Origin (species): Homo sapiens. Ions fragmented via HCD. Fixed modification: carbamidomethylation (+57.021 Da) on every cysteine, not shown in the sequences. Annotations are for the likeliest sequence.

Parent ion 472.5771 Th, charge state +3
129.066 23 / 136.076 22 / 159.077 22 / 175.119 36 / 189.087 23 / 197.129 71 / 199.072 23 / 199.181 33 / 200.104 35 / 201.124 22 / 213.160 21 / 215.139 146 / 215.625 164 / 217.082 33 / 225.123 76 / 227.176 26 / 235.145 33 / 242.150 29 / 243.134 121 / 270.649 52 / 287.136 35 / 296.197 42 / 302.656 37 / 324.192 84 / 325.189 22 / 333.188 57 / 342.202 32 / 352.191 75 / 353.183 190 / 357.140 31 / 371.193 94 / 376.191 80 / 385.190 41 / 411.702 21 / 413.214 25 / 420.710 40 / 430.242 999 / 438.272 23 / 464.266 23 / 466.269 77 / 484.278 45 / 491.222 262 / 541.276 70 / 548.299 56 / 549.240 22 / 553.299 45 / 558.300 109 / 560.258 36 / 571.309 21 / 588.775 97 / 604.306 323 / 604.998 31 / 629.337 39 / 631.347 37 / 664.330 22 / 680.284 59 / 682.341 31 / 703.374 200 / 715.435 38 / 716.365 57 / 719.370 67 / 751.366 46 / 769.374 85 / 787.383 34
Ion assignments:
int. SA 159.077
y1 175.119
int. SE-CO 189.087
int. SE-H2O 199.072
int. AQ 200.104
int. IS 201.124
a2 215.139
y4++ 215.625
int. SE 217.082
b2-H2O 225.123
int. LQ 242.150
b2 243.134
y5-H2O++ 270.649
int. SAQ 287.136
y3 333.188
b3-H2O 353.183
b3 371.193
y4-NH3 413.214
y4 430.242
b4-H2O 466.269
b4 484.278
y5-NH3 541.276
b5-H2O 553.299
y5 558.300
b5 571.309
y6 629.337
b6-H2O 682.341
y7 716.365
b7-H2O 769.374
b7 787.383
Proposed peptide: ELQISESAQPGTR
Match probability: 99%
Lower-ranked matches: nothing close
PTMs: none | Explained intensity: 57% | Backbone bonds with an ion: 10 of 12 | Observed mass: 1414.709 Da